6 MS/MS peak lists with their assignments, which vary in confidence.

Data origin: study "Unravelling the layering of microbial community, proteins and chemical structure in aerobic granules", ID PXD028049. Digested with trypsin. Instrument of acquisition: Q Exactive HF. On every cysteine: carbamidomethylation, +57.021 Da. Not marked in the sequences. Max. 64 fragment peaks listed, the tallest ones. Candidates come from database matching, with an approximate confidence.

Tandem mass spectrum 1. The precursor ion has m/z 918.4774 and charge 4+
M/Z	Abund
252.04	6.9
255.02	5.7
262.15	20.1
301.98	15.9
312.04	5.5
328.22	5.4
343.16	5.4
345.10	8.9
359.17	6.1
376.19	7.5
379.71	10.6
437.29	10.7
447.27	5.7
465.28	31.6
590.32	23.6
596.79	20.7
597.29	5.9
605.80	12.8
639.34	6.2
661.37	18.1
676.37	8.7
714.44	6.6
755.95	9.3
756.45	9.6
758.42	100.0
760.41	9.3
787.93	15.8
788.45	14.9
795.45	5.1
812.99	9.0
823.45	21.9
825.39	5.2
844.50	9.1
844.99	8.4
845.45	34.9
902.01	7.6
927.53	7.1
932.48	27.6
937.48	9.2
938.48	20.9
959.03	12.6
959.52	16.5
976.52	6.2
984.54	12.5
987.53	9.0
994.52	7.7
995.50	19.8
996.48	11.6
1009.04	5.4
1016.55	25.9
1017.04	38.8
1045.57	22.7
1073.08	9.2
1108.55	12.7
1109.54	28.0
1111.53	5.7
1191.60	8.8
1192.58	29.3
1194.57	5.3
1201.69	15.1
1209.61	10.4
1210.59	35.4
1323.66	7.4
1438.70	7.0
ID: VEYPVAVVEGHNNATVKAFYDYLKGPQAAEIFK isolated at M+3
Estimated probability: 0.35
Runners-up: VEYPVAVVEGHN[Deamidated]NATVKAFYDYLKGPQAAEIFK isolated at M+2, probability 0.05; VEYPVAVVEGHNN[Deamidated]ATVKAFYDYLKGPQAAEIFK isolated at M+2, probability 0.05
Observed mass: 3669.880 Da (M+3 peak)
Assignments under the best match: y11 (1201.69), b7 (758.42), y5-NH3 (590.32), y6-NH3 (661.37)

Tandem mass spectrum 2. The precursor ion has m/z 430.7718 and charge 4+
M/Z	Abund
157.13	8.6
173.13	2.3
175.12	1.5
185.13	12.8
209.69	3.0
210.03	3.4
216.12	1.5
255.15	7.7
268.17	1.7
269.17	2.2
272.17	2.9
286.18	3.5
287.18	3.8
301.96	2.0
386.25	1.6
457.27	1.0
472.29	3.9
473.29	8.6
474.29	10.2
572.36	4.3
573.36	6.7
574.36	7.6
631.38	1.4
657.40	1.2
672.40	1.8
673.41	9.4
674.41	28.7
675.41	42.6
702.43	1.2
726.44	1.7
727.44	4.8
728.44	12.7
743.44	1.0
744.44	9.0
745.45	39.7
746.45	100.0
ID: no confident match
Observed mass: 1719.058 Da

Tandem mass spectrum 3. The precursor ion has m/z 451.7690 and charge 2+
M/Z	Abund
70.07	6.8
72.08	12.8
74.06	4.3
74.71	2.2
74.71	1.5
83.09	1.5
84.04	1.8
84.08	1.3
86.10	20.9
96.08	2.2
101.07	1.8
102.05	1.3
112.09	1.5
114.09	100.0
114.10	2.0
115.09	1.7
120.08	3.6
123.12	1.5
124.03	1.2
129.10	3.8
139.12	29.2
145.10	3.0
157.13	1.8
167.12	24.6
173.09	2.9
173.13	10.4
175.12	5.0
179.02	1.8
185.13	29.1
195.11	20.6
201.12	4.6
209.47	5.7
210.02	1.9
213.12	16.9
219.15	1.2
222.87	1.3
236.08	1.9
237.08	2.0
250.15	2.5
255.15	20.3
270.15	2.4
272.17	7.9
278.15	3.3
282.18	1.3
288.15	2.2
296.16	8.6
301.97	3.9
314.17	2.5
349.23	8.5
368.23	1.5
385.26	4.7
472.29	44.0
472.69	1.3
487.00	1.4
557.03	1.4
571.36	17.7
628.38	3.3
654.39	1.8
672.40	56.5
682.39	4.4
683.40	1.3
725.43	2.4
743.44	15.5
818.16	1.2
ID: LDTSVLPR isolated at M+2
Estimated probability: 0.90
Runners-up: none close
Matched intensity: 30%; Observed mass: 901.523 Da (M+2 peak); Residues whose order the peaks leave open: L1-D2, S4-V5
Assignments: y1 (175.12), y2 (272.17), y3 (385.26), y5 (571.36), y6 (672.40), y2-NH3 (255.15), y6-H2O (654.39), a2 (201.12), internal TSV-H2O (270.15), internal TSV (288.15), imm P (70.07), imm V (72.08), imm T (74.06), imm L/I (86.10), imm R-NH3 (112.09)

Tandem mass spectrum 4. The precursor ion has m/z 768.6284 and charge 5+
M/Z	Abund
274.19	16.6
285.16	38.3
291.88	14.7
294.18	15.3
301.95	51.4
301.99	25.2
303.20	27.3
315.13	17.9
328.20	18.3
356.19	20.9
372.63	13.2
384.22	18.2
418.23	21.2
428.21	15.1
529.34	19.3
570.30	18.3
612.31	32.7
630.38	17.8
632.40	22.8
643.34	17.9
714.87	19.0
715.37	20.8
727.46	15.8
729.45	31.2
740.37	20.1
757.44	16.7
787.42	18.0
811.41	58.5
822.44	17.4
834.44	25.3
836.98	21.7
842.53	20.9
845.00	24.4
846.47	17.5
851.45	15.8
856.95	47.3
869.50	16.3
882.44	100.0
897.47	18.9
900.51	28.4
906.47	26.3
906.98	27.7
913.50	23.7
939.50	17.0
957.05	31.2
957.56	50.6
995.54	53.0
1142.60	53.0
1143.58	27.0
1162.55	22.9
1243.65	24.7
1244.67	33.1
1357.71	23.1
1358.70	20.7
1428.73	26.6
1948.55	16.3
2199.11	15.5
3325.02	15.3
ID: VSTKLTVLDSLSKIADQLIVGGGIANTFIAAQGHDVGK isolated at M+2
Estimated probability: 0.99
Runners-up: none close
Matched intensity: 59%; Observed mass: 3838.106 Da (M+2 peak); Residues whose order the peaks leave open: V1-L5, S10-K13, I14-Q17, G21-I24, G33-H34, V36-K38
Assignments: y3 (303.20), y4 (418.23), y6 (612.31), y7 (740.37), y8 (811.41), y9 (882.44), y10 (995.54), y11 (1142.60), y12 (1243.65), y13 (1357.71), y14 (1428.73), y14²⁺ (714.87), y18²⁺ (856.95), y19²⁺ (906.47), y25³⁺ (822.44), b5 (529.34), b6 (630.38), b7 (729.45), b8 (842.53), b9 (957.56), b17²⁺ (900.51), b18²⁺ (957.05), y19-H2O²⁺ (897.47), internal GGGI (285.16), internal ADQ (315.13), internal IADQ (428.21), y14²⁺ 13C (715.37), y12 13C (1244.67)

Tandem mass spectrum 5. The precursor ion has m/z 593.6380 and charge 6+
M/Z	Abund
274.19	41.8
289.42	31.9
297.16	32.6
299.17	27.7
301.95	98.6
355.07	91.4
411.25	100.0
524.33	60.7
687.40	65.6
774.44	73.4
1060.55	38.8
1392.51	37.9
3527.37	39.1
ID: GEPGDHN[Deamidated]GPTVFATHSTHKLLNALSQASYIHVR isolated at M+1
Estimated probability: 0.30
Runners-up: GEPGDHNGPTVFATHSTHKLLNALSQASYIHVR isolated at M+2, probability 0.25; GEPGDHNGPTVFATHSTHKLLN[Deamidated]ALSQASYIHVR isolated at M+1, probability 0.05
Observed mass: 3555.784 Da (M+1 peak)
Assignments under the best match: y2 (274.19), y3 (411.25), y4 (524.33), y5 (687.40), y6 (774.44), y9 (1060.55)

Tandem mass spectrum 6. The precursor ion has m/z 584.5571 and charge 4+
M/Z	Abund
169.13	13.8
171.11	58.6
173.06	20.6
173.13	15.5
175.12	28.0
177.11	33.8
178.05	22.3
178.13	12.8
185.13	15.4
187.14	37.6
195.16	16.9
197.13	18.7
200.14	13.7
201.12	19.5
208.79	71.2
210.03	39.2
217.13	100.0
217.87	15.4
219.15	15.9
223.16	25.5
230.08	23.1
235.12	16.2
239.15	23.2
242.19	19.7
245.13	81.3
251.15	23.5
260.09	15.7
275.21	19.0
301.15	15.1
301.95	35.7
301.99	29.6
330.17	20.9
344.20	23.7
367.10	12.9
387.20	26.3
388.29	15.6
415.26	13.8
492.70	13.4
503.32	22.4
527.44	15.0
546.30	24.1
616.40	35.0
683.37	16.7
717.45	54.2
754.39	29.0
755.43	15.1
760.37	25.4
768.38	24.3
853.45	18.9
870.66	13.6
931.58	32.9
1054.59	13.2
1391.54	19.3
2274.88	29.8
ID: DGSMKIQVGANDGETITIDLKK isolated at M+2
Estimated probability: 0.85
Runners-up: none close
Matched intensity: 17%; Observed mass: 2334.199 Da (M+2 peak); Residues whose order the peaks leave open: D1-G2, M4-Q7, V8-E14, T15-I16
Assignments: y2 (275.21), y3 (388.29), y4 (503.32), y5 (616.40), y6 (717.45), y8 (931.58), b2 (173.06), b3 (260.09), b7 (760.37)